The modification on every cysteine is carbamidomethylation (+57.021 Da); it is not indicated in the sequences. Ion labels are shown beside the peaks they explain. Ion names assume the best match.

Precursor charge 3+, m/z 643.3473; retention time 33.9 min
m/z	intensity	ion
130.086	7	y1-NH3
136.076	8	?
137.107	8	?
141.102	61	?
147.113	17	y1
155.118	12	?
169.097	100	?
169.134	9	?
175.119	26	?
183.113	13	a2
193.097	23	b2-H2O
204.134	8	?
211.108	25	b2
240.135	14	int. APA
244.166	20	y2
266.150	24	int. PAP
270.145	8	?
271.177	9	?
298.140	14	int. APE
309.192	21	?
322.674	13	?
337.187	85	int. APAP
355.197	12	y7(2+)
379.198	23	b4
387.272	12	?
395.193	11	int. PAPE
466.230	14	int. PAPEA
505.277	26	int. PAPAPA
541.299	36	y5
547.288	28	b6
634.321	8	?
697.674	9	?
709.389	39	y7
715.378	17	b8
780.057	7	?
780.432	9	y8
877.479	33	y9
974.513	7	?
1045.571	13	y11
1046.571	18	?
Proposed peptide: (+42.01)-PAPAPAPAPAPAPAPAPEAPK
Probability: 99%
Mass error: -0.1 ppm; Share of listed intensity explained: 59%; Bonds covered: 11 of 20; Protein match: Myosin light chain 4 (MYL4, P12829); Position in protein: 15-35; Species: Homo sapiens; Order not fixed by the main ion series: P1-A2, P3-A4, P5-A6, P7-A8, P9-A10, P11-A12, P15-A16, P17-A19

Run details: The material is from Homo sapiens. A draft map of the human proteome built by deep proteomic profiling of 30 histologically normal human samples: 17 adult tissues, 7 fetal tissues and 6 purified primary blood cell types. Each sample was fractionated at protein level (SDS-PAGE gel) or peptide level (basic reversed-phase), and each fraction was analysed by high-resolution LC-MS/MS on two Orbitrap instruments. Experimental condition: clinical group: histologically normal; time: fetal; material: heart; extract: SDS-PAGE gel protein fractionation; method: gel fractionation, LTQ Orbitrap Velos; fraction: 20. Enzymatic digestion was performed using trypsin. The experiment used HCD for fragmentation.